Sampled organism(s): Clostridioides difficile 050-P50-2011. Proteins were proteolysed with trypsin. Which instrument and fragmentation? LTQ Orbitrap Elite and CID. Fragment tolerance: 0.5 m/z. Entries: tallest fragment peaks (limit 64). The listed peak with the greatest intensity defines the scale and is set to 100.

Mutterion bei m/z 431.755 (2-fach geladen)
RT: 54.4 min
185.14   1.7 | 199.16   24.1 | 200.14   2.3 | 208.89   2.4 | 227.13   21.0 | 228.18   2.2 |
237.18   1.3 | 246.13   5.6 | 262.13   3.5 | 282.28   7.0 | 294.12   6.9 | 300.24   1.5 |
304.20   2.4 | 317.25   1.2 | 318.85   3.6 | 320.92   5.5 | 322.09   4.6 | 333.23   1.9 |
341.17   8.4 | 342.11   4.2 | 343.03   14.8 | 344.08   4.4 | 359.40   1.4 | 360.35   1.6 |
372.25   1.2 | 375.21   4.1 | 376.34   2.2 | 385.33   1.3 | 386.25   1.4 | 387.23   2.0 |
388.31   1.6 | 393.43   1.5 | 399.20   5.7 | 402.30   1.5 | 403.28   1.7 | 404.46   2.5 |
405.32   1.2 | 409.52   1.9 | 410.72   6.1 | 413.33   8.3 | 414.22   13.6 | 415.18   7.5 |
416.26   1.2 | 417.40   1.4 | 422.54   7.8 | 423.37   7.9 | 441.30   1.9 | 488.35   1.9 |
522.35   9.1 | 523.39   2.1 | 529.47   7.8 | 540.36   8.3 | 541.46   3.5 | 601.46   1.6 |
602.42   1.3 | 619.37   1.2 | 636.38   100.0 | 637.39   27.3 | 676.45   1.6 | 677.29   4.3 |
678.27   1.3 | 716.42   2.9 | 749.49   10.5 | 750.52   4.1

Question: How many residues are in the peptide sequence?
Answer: 7 residues in total.

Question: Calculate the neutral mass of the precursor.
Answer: M = (m/z − 1.00728) × 2 = 861.495 Da.

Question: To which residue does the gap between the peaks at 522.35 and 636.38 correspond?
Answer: The gap equals 114.03 and corresponds to asparagine (N), which has a residue mass of 114.04.

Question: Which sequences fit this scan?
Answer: LLNFIDK, firm

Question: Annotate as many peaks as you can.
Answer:
mz,ion
262.13,y2
522.35,y4
636.38,y5
318.85,y5^2
749.49,y6
227.13,b2
341.17,b3
716.42,b6
199.16,a2
523.39,y4 M+1
637.39,y5 M+1
750.52,y6 M+1

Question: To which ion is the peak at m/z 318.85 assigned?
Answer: m/z 318.85: y5^2, the last 5 residues (NFIDK), charge 2+.

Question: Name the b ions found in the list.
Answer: b2, b3 and b6.